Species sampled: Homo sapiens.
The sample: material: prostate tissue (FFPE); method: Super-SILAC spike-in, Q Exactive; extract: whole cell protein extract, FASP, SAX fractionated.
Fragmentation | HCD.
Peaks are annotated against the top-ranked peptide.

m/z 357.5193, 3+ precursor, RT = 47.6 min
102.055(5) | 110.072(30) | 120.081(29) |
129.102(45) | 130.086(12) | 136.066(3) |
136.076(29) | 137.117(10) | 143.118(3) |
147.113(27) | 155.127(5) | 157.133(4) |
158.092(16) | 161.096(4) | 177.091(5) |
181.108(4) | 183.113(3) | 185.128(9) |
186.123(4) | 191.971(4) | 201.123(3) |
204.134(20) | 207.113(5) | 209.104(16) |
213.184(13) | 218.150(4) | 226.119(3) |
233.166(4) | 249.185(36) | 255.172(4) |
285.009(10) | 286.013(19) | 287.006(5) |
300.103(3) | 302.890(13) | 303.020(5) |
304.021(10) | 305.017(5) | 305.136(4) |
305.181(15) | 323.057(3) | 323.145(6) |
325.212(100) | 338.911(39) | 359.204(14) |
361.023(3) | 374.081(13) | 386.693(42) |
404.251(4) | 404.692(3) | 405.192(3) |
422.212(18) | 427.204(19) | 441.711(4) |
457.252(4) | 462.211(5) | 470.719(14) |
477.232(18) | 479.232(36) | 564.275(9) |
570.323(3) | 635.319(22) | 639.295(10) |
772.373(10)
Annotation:
110.072	immonium H
129.102	y(1)-H2O
130.086	y(1)-NH3
147.113	y(1)
186.123	y(2)-H2O
204.134	y(2)
305.181	y(3)
323.145	internal NAH
386.693	y(7)++
404.251	y(4)
422.212	y(8)++
470.719	y(9)-NH3++
479.232	y(9)++
564.275	y(5)
635.319	y(6)
772.373	y(7)
Peptide call: INAHAC[Carbamidomethyl]VTGK
Estimated probability: 99%
Precursor mass error: +2.1 ppm
Share of listed intensity explained: 37%
Observed mass: 1069.536 Da